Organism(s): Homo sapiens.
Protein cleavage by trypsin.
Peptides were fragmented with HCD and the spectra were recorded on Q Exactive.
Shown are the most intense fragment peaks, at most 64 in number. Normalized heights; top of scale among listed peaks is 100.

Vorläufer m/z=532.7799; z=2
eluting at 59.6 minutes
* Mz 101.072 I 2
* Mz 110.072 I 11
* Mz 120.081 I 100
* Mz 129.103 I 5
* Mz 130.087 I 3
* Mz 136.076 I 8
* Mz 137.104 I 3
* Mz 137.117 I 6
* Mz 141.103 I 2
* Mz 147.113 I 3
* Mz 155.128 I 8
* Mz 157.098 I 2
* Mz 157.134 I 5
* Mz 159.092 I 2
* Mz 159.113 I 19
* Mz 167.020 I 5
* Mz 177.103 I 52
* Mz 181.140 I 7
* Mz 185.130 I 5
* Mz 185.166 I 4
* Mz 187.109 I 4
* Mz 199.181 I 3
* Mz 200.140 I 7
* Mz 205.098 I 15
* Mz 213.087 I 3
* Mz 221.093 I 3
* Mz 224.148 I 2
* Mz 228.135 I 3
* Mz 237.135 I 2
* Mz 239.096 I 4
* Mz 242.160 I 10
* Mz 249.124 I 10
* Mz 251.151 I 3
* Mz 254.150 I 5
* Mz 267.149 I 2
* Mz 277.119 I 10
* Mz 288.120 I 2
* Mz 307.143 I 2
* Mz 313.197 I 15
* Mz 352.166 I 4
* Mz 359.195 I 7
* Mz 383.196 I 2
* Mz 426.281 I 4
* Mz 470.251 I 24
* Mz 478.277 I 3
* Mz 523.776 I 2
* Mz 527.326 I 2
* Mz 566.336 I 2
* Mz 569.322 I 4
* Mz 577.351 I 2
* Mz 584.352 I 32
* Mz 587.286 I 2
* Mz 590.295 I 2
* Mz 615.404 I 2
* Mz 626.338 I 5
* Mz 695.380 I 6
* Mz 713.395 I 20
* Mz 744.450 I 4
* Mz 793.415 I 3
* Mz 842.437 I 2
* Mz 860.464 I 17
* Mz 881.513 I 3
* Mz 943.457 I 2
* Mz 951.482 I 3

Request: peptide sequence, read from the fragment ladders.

The precursor at m/z 532.7799, charge 2+, has a neutral mass of 1063.545 Da.

y series, read from the C-terminus, beginning at water plus a proton (19.018):
y1 155.128: +136.110 = K(+8.01)
y2 242.160: +87.032 = S
y3 313.197: +71.037 = A
y4 426.281: +113.084 = L/I
y5 527.326: +101.045 = T
y6 584.352: +57.026 = G
y7 713.395: +129.043 = E
y8 860.464: +147.069 = F
The gap from the last y ion to the whole peptide (MH+) is 204.09, which corresponds to maybe F + G; order not shown

b ions: N-terminus first, starting mass one proton (1.007):
b2 205.098: +204.091 = maybe F + G; order not shown
b3 352.166: +147.068 = F

Partial sequence: [204.091 Da]FEGTLASK(+8). Mass does not tell L from I, so L stands for either.

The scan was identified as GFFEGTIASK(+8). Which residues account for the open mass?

GF weighs 204.090, for the gap of 204.091.
Peptide mass: 1063.543 Da (calculated).

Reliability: 99%
What each peak is:
120.08: F immonium
177.10: a2
584.35: y6
713.40: y7
860.46: y8
205.10: b2
313.20: y3
277.12: int(FE)
249.12: int(FE-CO)
242.16: y2
155.13: y1
137.12: y1-H2O
695.38: y7-H2O
157.13: int(IA-CO)
185.13: int(IA)
426.28: y4
352.17: b3
566.34: y6-H2O
523.78: p-H2O^2
527.33: y5
224.15: y2-H2O
288.12: int(EGT)